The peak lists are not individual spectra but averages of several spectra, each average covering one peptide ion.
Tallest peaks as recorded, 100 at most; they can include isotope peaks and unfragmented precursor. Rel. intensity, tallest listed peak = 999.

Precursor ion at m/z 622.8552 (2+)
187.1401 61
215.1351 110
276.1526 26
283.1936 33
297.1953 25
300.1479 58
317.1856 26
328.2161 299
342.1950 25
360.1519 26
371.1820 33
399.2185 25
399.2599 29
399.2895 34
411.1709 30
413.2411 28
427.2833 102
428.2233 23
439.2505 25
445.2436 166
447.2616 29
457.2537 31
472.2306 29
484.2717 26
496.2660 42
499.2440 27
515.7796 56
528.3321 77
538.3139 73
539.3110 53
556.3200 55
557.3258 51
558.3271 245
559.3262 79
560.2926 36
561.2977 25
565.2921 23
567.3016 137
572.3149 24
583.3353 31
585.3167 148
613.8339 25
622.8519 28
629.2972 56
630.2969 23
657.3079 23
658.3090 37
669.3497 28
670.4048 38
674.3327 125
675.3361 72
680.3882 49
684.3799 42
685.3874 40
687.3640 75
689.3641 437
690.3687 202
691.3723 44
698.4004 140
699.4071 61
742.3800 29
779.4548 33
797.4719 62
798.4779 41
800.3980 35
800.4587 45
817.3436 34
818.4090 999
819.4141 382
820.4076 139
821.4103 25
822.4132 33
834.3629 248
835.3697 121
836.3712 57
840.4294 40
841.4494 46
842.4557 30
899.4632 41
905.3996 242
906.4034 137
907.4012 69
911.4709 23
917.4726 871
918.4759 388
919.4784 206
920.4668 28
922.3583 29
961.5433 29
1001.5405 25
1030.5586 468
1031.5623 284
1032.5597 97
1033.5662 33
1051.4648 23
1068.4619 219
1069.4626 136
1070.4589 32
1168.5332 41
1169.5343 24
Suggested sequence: TLIVEMLQAAR [almost certain]
Modifications: none | Chemical formula: C54H97N15O16S | Intensity explained: 65%
Assigned peaks: 187.14 is a2 | 215.14 is b2 | 317.19 is y3 | 328.22 is b3 | 342.20 is int(IVE) | 360.15 is int(VEM) | 399.29 is a4 | 427.28 is b4 | 428.22 is y4-17 | 445.24 is y4 | 515.78 is y9^2 | 528.33 is a5 | 538.31 is b5-18 | 539.31 is b5-18+i | 556.32 is b5 | 558.33 is y5 | 559.33 is y5+i | 572.31 is y10^2 | 613.83 is precursor-18^2 | 622.85 is precursor^2 | 669.35 is b6-18 | 687.36 is b6 | 689.36 is y6 | 690.37 is y6+i | 691.37 is y6+2i | 800.40 is y7-18 | 818.41 is y7 | 819.41 is y7+i | 820.41 is y7+2i | 821.41 is y7+3i | 899.46 is y8-18 | 911.47 is b8-17 | 917.47 is y8 | 918.48 is y8+i | 919.48 is y8+2i | 920.47 is y8+3i | 1030.56 is y9 | 1031.56 is y9+i | 1032.56 is y9+2i | 1033.57 is y9+3i

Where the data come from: Sample: Zea mays. Peptide fragmentation: CID.